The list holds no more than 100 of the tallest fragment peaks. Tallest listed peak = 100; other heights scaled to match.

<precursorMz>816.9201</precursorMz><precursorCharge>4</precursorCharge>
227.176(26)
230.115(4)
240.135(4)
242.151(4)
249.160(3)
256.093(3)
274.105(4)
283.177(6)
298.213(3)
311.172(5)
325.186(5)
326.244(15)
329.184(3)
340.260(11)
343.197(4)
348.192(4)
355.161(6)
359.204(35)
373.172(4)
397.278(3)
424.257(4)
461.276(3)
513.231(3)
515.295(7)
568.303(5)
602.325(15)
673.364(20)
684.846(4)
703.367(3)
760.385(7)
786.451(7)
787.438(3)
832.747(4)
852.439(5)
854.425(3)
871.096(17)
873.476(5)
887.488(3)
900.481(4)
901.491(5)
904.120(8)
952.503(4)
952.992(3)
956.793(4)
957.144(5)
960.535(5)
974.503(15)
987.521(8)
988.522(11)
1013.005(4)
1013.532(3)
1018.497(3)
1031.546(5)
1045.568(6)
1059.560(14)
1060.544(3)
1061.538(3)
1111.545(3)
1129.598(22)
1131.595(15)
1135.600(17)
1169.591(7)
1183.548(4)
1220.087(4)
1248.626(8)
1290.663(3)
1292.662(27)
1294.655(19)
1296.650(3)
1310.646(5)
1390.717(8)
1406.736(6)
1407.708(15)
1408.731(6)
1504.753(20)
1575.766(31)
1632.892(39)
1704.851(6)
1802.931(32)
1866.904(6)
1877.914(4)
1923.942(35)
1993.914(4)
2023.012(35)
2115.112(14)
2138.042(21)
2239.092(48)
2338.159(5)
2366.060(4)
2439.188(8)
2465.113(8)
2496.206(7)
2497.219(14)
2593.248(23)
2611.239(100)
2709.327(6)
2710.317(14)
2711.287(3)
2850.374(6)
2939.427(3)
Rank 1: VILAGTVN(+0.98)GTVTDVGYKPELFDRDEEQAVK (high)
Elemental formula: C144H230N36O50
Precursor error: -1.5 ppm
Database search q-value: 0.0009
Protein: Fatty acid synthase subunit beta (SMACR_00840, A0A8S8ZKQ6)
Location: 539-568
Assigned peaks:
* 2611.239 = y23
* 2239.092 = y19
* 2023.012 = y17
* 1923.942 = y16
* 1575.766 = y13
* 227.176 = internal IL
* 2593.248 = y23-18
* 2138.042 = y18
* 871.096 = y23^3
* 974.503 = y8
* 326.244 = b3
* 2497.219 = y22 13C
* 2710.317 = y24
* 2439.188 = y21
* 1248.626 = y22^2
* 904.120 = y24^3
* 1169.591 = y20^2
* 2496.206 = y22
* 2850.374 = y26-18
* 1866.904 = y15
* 2338.159 = y20
* 852.439 = y14^2
* 242.151 = internal LAG
* 230.115 = internal AGT
* 956.793 = y26^3
* 274.105 = internal N(+0.98)GT
* 343.197 = internal LAGT
* 373.172 = internal GTVN(+0.98)
* 832.747 = y22^3
* 1220.087 = y21^2
* 256.093 = internal N(+0.98)GT-18
* 2939.427 = y27
* 397.278 = b4
* 298.213 = internal ILA
* 703.367 = y6
* 329.184 = internal AGTV
* 1111.545 = y19-17^2

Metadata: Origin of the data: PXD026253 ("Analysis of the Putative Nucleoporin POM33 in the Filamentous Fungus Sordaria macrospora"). Taxonomy: Sordaria macrospora. Mycelium grown 3 d in liquid BMM; anti-TagRFP-T immunoprecipitation on Protein G Dynabeads; SDS-PAGE, lanes cut into 4 pieces, tryptic in-gel digestion, C18 StageTips; nanoLC C18 94 min gradient, Q Exactive HF, top10 HCD DDA; MaxQuant LFQ. Recorded for this sample: material: mycelium; medium: biomalt maize medium (BMM), liquid; time: 3 days growth; extract: anti-TagRFP-T pulldown, in-gel tryptic digest. Proteolysis was carried out with trypsin. Instrument: Q Exactive HF. Note that fragments of known charge are reported as if singly charged.